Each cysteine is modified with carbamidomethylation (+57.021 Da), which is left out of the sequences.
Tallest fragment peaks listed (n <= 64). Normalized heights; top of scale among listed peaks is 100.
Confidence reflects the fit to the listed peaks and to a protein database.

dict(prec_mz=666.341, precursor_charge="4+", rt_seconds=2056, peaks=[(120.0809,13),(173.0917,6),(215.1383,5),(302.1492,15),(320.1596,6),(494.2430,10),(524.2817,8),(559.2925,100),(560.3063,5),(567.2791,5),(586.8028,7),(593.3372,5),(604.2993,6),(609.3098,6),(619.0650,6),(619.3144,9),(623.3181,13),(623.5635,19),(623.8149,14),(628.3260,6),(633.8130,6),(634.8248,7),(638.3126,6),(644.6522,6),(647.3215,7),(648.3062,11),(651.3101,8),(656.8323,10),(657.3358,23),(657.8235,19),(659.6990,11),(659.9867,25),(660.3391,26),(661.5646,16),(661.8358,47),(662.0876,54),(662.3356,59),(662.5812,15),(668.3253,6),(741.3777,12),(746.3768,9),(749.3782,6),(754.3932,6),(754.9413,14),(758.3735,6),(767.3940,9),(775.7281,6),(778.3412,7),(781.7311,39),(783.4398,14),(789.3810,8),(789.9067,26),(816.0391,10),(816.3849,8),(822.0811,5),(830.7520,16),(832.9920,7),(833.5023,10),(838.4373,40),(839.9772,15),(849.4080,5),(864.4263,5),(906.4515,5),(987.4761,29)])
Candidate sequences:
  ATFPDKEPTPPPITSSHLPSHFMK (fairly confident)
Modified residues: none | Formula: C122H184N30O35S | Intensity explained: 63% | Precursor neutral mass: 2661.335 Da
Fragment annotation: 741.38 is y13 2+, 789.91 is y14 2+, 838.44 is y15 2+, 559.29 is y15 3+, 749.38 is y20 3+, 781.73 is y21 3+, 830.75 is y22 3+, 623.32 is y22 4+, 864.43 is y23 3+, 173.09 is b2, 320.16 is b3, 660.34 is b6, 789.38 is b7, 987.48 is b9, 494.24 is b9 2+, 302.15 is b3-H2O, 661.84 is prec-H2O 4+, 662.09 is prec-NH3 4+, 215.14 is internal-IT, 567.28 is internal-PDKEP, 668.33 is internal-PDKEPT, 120.08 is immonium F, 623.56 is y22 4+ M+1, 623.81 is y22 4+ M+2, 662.34 is prec-NH3 4+ M+1, 662.58 is prec-NH3 4+ M+2

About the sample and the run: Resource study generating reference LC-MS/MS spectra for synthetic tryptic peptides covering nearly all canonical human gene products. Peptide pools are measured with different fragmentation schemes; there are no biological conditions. Conditions of this sample: run type: standard. Fragmentation used: HCD. Material: synthetic peptides.